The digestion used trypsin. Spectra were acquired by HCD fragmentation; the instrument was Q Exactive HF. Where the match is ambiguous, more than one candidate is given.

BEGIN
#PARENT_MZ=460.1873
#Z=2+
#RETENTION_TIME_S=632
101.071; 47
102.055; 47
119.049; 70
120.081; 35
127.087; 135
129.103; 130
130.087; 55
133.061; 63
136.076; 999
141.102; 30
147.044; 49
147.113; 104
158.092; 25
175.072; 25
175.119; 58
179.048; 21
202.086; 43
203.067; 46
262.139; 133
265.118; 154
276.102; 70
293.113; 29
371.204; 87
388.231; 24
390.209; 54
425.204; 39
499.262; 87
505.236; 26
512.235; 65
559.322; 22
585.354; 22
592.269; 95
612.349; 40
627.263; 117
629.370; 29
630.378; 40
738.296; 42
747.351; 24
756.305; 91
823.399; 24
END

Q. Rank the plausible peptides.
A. YEDSYDK (confidence 99%)

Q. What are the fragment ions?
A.
* 147.113 = y1 +K
* 262.139 = y2 +D
* 425.204 = y3 +Y
* 512.235 = y4 +S
* 627.263 = y5 +D
* 756.305 = y6 +E
* 293.113 = b2 +YE
* 129.103 = y1-H2O
* 130.087 = y1-NH3
* 738.296 = y6-H2O
* 265.118 = a2
* 175.072 = int(DS-CO)
* 203.067 = int(DS)
* 102.055 = Imm-E
* 136.076 = Imm-Y